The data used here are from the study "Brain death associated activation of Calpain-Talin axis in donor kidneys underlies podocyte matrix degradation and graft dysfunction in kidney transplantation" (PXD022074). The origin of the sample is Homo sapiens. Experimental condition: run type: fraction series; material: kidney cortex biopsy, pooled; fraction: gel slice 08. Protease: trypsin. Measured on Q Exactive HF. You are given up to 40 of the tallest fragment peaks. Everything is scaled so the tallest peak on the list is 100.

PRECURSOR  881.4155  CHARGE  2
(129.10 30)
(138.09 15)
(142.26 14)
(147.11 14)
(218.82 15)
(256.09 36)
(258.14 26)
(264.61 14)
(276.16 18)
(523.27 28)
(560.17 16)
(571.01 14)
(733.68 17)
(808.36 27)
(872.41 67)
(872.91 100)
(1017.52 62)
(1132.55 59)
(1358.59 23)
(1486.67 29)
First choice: GSEENLDEAREQKEK
How sure: 90%
Not ruled out: none in contention
Molecular formula: C70H116N22O31; Calculated mass: 1760.8177 Da; Share of listed intensity explained: 79%; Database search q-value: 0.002; From protein: Alpha-adducin (ADD1, P35611); Residues: 585-599; Organism: Homo sapiens; Precursor neutral mass: 1760.816 Da; Residues the ladder does not order: G1-L6, E8-Q12
Interpreted peaks:
- precursor-NH3^2, 872.91
- precursor-H2O^2, 872.41
- y8, 1017.52
- y9, 1132.55
- b3-H2O, 256.09
- y1-H2O, 129.10
- b13, 1486.67
- b14^2, 808.36
- y2-H2O, 258.14
- b12, 1358.59
- y2, 276.16
- y1, 147.11